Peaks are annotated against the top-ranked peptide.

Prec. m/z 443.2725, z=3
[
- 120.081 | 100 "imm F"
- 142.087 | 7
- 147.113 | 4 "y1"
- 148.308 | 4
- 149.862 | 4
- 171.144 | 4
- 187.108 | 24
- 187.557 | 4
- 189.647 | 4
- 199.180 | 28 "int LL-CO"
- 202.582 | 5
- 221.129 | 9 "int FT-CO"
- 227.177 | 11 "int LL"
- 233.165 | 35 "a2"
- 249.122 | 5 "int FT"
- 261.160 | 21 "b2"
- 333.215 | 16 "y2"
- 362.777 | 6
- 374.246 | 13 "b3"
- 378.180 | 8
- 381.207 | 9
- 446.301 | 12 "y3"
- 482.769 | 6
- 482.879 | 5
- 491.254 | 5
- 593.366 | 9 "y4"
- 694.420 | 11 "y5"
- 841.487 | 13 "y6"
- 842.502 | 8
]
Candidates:
  FLLLFTFLK(cm)K: fair
  FLLLFTFLKK(cm): speculative
Localization is not certain.
Observed mass: 1326.796 Da

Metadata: Taxon: Homo sapiens. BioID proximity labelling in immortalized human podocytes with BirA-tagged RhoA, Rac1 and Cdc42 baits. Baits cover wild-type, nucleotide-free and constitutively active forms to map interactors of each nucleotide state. The sample: material: immortalized podocytes, streptavidin pulldown. Digestion was done with trypsin. The instrument was Orbitrap Fusion.